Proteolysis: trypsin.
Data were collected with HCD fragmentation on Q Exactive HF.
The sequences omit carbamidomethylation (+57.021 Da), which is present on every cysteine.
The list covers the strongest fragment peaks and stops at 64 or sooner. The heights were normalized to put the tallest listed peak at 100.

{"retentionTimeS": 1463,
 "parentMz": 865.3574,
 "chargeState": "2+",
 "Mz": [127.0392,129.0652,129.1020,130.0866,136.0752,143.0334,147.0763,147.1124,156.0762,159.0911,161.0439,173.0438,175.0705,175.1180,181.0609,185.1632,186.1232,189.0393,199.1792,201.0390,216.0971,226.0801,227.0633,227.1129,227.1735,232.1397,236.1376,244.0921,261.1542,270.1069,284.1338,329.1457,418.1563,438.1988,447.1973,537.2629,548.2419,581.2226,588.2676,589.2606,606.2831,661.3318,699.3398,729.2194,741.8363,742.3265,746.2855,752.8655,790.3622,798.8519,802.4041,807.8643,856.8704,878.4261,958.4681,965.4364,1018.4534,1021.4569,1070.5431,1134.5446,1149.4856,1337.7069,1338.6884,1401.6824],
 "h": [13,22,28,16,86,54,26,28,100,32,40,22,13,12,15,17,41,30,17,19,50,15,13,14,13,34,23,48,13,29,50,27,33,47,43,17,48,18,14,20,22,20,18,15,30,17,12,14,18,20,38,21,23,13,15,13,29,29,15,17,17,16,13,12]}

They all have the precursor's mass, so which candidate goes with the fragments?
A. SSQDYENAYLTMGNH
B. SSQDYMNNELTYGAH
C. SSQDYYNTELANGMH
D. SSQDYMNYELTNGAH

B
Matched b and y ions by option: 5 for A, 12 for B, 5 for C and 8 for D.

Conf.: 99%
Marked peaks: 136.0752 = imm Y, 147.0763 = a2, 156.0762 = y1, 175.0705 = b2, 227.1129 = y2, 284.1338 = y3, 418.1563 = b4, 447.1973 = y4, 548.2419 = y5, 581.2226 = b5, 661.3318 = y6, 790.3622 = y7, 1018.4534 = y9, 1149.4856 = y10